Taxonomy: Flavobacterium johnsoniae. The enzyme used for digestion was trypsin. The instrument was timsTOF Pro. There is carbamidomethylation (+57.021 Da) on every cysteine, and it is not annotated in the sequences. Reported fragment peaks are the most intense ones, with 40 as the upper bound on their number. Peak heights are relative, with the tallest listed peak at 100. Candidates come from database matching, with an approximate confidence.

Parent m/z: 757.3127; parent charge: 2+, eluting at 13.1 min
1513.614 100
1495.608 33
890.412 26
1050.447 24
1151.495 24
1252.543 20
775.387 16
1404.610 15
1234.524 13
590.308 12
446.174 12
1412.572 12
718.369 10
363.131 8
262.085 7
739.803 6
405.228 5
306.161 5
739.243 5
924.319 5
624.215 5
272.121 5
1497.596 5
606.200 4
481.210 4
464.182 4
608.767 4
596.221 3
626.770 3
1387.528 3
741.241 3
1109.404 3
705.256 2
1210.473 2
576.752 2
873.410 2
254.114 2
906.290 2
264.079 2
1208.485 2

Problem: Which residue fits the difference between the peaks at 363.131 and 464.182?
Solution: gap=101.051; residue=threonine (T); residue mass=101.048

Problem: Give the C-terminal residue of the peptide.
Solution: It is arginine (R).

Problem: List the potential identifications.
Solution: TCTTCN[+0.9840]GQGQVMR
Probability: 0.99

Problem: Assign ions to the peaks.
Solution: 262.085 (b2); 306.161 (y2); 363.131 (b3); 405.228 (y3); 446.174 (b4-H2O); 464.182 (b4); 590.308 (y5); 596.221 (a5); 606.200 (b5-H2O); 624.215 (b5); 626.770 (y11 2+); 718.369 (y6); 739.243 (b6); 775.387 (y7); 890.412 (y8); 924.319 (b8); 1050.447 (y9); 1109.404 (b10); 1151.495 (y10); 1208.485 (b11); 1234.524 (y11-H2O); 1252.543 (y11); 1412.572 (y12); 1513.614 (precursor)

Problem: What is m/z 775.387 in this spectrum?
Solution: You are looking at y7 at m/z 775.387, which corresponds to the last 7 residues (GQGQVMR), charge 1+.

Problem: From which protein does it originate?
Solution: Chaperone protein DnaJ (dnaJ, A0A1M5JP39), residues 160 to 172.